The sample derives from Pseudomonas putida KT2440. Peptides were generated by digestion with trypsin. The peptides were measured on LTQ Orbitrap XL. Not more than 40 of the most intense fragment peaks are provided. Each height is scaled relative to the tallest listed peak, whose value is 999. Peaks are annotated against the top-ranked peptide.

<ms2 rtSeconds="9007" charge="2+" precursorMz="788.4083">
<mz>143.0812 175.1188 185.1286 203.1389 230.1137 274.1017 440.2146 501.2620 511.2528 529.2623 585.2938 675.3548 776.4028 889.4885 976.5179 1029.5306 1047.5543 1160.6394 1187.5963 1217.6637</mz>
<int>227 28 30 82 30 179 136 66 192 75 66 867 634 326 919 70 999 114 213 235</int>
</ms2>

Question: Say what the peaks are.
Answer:
- y1 +R, 175.1188
- y5, 675.3548
- y6 +T, 776.4028
- y7 +L, 889.4885
- y8 +S, 976.5179
- y9 +A, 1047.5543
- y10 +L, 1160.6394
- y11 +G, 1217.6637
- b2 +AA, 143.0812
- b3 +S, 230.1137
- b6 +EGL, 529.2623
- b6-H2O, 511.2528
- a6, 501.2620
- internal-LA, 185.1286
- internal-SEG, 274.1017

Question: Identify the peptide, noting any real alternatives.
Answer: AASEGLASLTPQQFR - 99%

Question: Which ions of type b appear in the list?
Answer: b2, b3 and b6.